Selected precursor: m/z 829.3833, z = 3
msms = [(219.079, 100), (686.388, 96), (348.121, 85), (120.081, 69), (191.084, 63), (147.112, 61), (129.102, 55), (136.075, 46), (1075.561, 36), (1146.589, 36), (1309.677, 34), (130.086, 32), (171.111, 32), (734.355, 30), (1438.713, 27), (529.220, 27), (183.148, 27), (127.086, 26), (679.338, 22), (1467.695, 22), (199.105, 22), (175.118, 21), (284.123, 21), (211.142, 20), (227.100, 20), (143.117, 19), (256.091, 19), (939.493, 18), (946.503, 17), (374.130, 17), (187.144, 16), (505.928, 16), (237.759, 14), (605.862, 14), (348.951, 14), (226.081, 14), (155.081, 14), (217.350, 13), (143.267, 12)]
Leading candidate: GLM[Oxidation]SIEDDAAPTQSDFIENW[Trp->Kynurenin]VK
Est. probability: 35%
Precursor neutral mass: 2485.128 Da
What each peak is: imm F (120.08), y1 (147.11), y1-18 (129.10), y1-17 (130.09), b2 (171.11), y12(2+) (734.36), PTQSD internal (529.22), y5 (679.34), y12 (1467.70), a2 (143.12), y7 (939.49)

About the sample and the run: The biological material was derived from Arabidopsis thaliana. The peptides result from digestion with trypsin. Run on Orbitrap Exploris 480, fragmented with HCD.